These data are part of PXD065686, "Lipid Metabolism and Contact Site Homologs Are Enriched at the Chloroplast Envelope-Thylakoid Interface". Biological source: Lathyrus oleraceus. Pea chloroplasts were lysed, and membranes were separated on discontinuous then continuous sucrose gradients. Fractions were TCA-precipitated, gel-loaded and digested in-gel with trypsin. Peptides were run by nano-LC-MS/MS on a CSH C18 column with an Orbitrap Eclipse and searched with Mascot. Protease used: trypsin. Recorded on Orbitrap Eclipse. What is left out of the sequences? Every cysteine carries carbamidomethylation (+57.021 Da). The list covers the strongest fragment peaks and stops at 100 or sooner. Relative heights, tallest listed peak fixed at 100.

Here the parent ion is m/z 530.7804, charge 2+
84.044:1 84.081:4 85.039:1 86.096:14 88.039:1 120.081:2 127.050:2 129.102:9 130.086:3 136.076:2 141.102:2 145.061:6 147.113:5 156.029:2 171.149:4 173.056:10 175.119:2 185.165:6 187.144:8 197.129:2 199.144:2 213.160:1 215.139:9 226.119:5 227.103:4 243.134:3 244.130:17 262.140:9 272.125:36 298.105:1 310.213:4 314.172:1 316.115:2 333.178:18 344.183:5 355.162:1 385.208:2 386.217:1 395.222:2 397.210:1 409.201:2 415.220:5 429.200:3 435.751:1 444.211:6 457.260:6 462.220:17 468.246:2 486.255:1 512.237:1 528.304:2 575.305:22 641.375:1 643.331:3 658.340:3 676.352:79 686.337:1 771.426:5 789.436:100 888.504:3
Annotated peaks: 147.113 is y1 +K | 262.140 is y2 +D | 333.178 is y3 +A | 462.220 is y4 +E | 575.305 is y5 +L | 676.352 is y6 +T | 789.436 is y7 +I | 395.222 is y7^2+ | 888.504 is y8 +V | 173.056 is b2 +DG | 272.125 is b3 +V | 385.208 is b4 +I | 486.255 is b5 +T | 129.102 is y1-18 | 130.086 is y1-17 | 444.211 is y4-18 | 658.340 is y6-18 | 771.426 is y7-18 | 386.217 is y7-18^2+ | 435.751 is y8-18^2+ | 468.246 is b5-18 | 88.039 is a1 | 145.061 is a2 | 244.130 is a3 | 185.165 is int VI-28 | 187.144 is int IT-28 | 197.129 is int IT-18 | 213.160 is int VI | 215.139 is int IT | 243.134 is int LE | 298.105 is int EAD-18 | 314.172 is int LEA | 316.115 is int EAD | 344.183 is int TLE | 415.220 is int TLEA | 429.200 is int LEAD | 84.044 is E-18 immonium | 84.081 is K-17 immonium | 86.096 is L/I immonium
Peptide candidates:
1) DGVITLEADK, 0.99
Modifications: none
Intensity explained: 90%
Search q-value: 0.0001
Protein's organism: Pisum sativum
Neutral mass: 1059.546 Da
Order not shown by the fragments: D1-G2